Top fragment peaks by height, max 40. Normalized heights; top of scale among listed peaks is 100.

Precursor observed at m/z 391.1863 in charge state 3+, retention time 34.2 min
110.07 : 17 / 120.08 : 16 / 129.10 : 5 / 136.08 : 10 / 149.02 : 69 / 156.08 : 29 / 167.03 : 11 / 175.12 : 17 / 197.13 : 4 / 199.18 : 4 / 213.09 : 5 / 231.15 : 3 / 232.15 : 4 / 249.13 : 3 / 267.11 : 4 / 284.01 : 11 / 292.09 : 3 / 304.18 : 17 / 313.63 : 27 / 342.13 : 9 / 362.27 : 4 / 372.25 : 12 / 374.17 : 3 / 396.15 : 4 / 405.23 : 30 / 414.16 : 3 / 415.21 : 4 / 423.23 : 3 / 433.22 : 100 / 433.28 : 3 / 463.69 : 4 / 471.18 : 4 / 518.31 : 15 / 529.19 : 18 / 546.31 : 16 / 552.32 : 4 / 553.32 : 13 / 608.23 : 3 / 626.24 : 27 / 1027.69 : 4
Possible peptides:
- RFEIPDEEH, probability 99%
Theoretical neutral mass: 1170.5306 Da; Mass error: +5.6 ppm; Share of listed intensity explained: 64%; Measured neutral mass: 1170.537 Da; Order not fixed by the main ion series: R1-F2
Assigned peaks: imm(H) 110.07, imm(F) 120.08, y(1) 156.08, internal PD 213.09, y(2)-H2O 267.11, b(2) 304.18, y(5)^2 313.63, internal PDE 342.13, y(3)-H2O 396.15, a(3) 405.23, y(3) 414.16, b(3)-H2O 415.21, b(3) 433.22, internal PDEE 471.18, a(4) 518.31, y(4) 529.19, b(4) 546.31, y(5) 626.24

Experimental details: Organism(s): Homo sapiens. Fragmented using HCD.